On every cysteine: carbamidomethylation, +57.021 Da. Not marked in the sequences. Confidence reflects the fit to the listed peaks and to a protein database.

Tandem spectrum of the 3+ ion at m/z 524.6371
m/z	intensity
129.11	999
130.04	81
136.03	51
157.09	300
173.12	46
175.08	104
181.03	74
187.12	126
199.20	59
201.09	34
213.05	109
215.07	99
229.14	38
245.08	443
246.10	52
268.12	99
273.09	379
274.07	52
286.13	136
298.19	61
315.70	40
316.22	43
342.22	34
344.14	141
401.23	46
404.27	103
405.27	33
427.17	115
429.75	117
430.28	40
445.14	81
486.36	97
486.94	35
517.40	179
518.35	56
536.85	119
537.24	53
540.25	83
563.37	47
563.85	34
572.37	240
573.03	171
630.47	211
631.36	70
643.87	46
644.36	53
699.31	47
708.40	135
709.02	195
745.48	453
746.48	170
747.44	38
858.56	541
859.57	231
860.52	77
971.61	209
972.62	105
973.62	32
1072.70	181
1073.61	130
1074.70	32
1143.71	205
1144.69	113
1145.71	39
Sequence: not identified
Observed mass: 1570.889 Da

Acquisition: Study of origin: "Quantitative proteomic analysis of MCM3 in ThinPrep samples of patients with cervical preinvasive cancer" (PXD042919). This sample is of Homo sapiens origin. Sample conditions: material: cervical cytology cells (ThinPrep liquid-based sample); method: Orbitrap Fusion, DDA. The enzyme used for digestion was trypsin. Low-resolution MS/MS; allow 0.5 m/z on fragment masses.